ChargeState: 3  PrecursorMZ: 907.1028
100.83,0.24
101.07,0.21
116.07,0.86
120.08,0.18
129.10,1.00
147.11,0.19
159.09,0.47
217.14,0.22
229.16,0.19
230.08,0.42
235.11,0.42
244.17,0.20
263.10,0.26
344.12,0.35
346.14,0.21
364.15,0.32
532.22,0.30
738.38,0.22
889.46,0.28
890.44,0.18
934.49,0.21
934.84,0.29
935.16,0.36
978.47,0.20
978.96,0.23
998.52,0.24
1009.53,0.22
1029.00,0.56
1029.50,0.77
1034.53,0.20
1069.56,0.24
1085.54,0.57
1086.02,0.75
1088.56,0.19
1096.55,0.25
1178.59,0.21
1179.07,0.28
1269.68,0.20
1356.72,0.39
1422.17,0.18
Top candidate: DFTWLTDDSIDWKSWSHIQNPK
Certainty: 90%
Modifications: none
Molecular formula: C125H175N31O38
Error: +5.6 ppm
Matched intensity: 49%
Backbone bonds with an ion: 9 of 21
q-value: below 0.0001
Source protein: alpha-L-fucosidase (Celly_0449, F0R9G2)
Precursor neutral mass: 2718.287 Da
Order not fixed by the main ion series: D1-F2, D7-K13, W15-N20
Peaks accounted for:
- 147.11: y1
- 244.17: y2
- 1009.53: y8
- 1096.55: y9
- 978.47: y16 2+
- 1029.00: y17 2+
- 1085.54: y18 2+
- 1178.59: y19 2+
- 263.10: b2
- 364.15: b3
- 129.10: y1-H2O
- 346.14: b3-H2O
- 532.22: b4-H2O
- 235.11: a2
- 101.07: Imm-Q
- 120.08: Imm-F
- 159.09: Imm-W
- 1029.50: y17 2+ isotope

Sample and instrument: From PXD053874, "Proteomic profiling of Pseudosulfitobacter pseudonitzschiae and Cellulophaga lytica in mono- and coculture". Species in the dataset: Cellulophaga lytica and Pseudosulfitobacter pseudonitzschiae. Sample conditions: material: cells from agar colonies; medium: RMAR agar (1.2% agar). Digested with trypsin. Acquired on Orbitrap Exploris 480 with HCD.